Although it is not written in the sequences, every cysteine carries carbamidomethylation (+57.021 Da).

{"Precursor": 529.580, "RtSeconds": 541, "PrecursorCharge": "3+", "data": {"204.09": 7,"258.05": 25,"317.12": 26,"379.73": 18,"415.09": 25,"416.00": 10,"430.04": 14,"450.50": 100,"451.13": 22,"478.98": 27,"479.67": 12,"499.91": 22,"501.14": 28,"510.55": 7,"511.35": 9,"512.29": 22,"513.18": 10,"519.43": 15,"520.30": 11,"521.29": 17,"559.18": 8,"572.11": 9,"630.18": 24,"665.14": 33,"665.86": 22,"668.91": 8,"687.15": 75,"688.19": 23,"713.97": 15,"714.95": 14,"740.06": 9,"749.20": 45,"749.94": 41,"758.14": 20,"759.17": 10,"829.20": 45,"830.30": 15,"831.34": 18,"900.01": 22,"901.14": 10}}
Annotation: 258.05: y3 +PAA, 501.14: y5 +DK, 630.18: y6 +E, 749.94: y17++, 430.04: b5, 559.18: b6 +E, 478.98: b12++, 665.14: b15++ +EDK, 749.20: b17++ +PA, 379.73: b9++ or y8++, 415.09: y9++ or b10++, 450.50: b11++ or y10++, 687.15: y7 or b8, 758.14: b9 or y8, 829.20: y9 or b10
Leading candidate: SAAAEEGAAAAGEDKPAA
ID confidence: very strong, 99%
Not ruled out: none found
Cleavages seen: 7 of 17 | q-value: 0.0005 | Protein: Large ribosomal subunit protein bL25 (rplY, B2UER5) | Neutral mass: 1585.718 Da

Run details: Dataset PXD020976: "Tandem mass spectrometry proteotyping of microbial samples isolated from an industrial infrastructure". Cell pellets lysed in LDS buffer with bead-beating, short SDS-PAGE migration, in-gel trypsin digestion, nanoLC C18 gradient, LTQ-Orbitrap XL MS/MS. Digestion: trypsin. Low-resolution MS/MS; allow 0.5 m/z on fragment masses.